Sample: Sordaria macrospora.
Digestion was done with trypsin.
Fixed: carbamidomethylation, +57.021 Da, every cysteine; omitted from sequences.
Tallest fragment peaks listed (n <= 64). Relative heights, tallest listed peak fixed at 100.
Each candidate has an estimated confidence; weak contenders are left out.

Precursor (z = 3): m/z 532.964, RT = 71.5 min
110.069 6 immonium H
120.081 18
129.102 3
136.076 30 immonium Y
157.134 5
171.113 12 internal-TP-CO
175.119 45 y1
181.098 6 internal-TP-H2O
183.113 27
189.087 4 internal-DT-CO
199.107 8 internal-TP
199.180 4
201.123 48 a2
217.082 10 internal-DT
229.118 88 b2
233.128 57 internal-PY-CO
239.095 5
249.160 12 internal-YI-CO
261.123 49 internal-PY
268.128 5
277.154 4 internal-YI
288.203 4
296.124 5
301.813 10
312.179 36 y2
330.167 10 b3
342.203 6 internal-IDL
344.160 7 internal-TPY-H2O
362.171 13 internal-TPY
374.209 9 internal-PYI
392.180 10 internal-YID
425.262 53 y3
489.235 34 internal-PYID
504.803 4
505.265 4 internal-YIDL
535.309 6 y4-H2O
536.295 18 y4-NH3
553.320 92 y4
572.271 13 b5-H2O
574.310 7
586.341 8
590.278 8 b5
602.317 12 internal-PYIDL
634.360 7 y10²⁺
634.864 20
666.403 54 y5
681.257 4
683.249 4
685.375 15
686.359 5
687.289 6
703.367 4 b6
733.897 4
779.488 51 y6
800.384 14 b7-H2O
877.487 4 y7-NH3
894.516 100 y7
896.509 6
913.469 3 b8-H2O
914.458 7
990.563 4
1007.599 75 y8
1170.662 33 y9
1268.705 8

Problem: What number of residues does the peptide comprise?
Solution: The peptide is 13 residues long.

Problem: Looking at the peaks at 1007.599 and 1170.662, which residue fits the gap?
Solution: The difference is 163.063, which corresponds to tyrosine (Y), residue mass 163.063.

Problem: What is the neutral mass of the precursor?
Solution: 1595.870 Da [(m/z − 1.00728) × 3].

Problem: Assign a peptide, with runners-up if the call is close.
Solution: LDTPYIDLLQIHR - 99%

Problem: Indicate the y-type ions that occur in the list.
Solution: y1, y2, y3, y4, y5, y6, y7, y8, y9 and y10.

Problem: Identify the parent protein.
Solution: NADP-dependent oxidoreductase domain-containing protein (SMACR_07934, A0A8S8ZDH5), residues 151 to 163.